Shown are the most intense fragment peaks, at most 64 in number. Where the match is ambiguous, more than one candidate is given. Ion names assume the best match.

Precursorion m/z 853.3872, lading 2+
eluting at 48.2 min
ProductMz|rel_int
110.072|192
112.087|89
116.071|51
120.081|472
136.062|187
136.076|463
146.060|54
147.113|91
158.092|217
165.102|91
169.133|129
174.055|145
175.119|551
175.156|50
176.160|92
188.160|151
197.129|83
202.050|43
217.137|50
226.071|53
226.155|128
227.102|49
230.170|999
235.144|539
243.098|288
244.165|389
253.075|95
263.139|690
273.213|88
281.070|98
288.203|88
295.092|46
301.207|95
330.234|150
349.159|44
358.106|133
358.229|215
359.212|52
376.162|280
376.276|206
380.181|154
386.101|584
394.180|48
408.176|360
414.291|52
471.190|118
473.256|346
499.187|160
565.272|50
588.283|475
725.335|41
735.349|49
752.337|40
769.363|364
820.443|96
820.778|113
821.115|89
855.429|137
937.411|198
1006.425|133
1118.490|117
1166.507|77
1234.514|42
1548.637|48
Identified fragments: 175.119 -> y(1) +R; 769.363 -> y(6); 1118.490 -> y(9) +FSD; 358.229 -> b(1) +[TMT6plex]-Q; 473.256 -> b(2) +D; 588.283 -> b(3) +D; 735.349 -> b(4) +F; 937.411 -> b(6) +SD; 1166.507 -> b(9) +TGA; 158.092 -> y(1)-17; 376.162 -> y(2)-17; 752.337 -> y(6)-17; 330.234 -> a(1); 112.087 -> imm R-17; 120.081 -> imm F; 230.170 -> cleaved tag
Likeliest peptide: [TMT6plex]-QDDFSDTGAFW[Dioxidation]R, probability 90%
Precursor mass error: +0.9 ppm
Share of listed intensity explained: 39%
Backbone bonds with an ion: 7 of 11
Protein: Angiotensin-converting enzyme (Ace, P09470)
Location: 222-233
Neutral mass: 1704.760 Da

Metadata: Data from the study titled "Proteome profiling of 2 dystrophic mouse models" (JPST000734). Sample from Mus musculus. Sample conditions: strain: C57BL/6 background; material: tibialis anterior muscle; health: mixed: healthy and Duchenne muscular dystrophy models; multiplexed genotypes: wild type, mdx, mdx52 (3 mice each); fraction: IEF fraction 07. Enzymatic digestion was performed using trypsin. Setup: Q Exactive, HCD.